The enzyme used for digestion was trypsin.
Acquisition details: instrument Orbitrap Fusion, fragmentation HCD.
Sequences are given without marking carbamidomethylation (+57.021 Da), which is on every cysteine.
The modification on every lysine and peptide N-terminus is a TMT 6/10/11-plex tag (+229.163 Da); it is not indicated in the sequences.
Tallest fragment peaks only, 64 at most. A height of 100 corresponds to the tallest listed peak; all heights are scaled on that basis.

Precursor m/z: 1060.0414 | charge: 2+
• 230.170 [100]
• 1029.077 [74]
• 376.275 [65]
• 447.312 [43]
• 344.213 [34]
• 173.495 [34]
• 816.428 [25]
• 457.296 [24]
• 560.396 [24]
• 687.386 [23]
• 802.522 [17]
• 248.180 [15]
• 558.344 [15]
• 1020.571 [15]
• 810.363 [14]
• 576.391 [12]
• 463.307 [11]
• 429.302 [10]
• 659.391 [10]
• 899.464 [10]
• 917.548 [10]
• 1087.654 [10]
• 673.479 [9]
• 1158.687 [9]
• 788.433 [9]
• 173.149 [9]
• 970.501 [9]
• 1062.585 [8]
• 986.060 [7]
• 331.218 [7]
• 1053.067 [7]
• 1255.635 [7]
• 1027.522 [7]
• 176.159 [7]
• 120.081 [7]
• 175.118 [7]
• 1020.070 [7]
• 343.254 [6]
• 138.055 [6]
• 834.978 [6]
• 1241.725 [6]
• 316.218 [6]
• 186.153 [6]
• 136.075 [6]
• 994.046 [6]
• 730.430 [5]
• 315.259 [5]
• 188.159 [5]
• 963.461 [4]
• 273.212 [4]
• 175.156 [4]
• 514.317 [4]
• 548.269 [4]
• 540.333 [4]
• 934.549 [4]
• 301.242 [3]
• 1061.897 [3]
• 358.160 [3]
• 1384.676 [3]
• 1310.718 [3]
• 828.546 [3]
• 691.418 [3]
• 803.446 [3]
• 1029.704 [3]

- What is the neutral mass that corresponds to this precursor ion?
  From (m/z − 1.00728) × 2 we get 2118.068 Da.

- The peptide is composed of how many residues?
  Its length is 15 residues.

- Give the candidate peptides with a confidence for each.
  TCGFDFTGALEDISK
Estimated confidence: confident, 99%

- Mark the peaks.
  y1 376.275
y2 463.307
y3 576.391
y4 691.418
b1 331.218
b3 548.269
b5 810.363
imm(F) 120.081
cleaved tag 230.170

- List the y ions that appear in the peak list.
  y1, y2, y3 and y4.

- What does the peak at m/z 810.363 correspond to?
  The peak at m/z 810.363 comes from b5, that is, the first 5 residues (TCGFD), charge 1+.

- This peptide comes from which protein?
  Aspartate aminotransferase, mitochondrial (GOT2, P00506), residues 186 to 200; it is shared, with other genes numbering 2.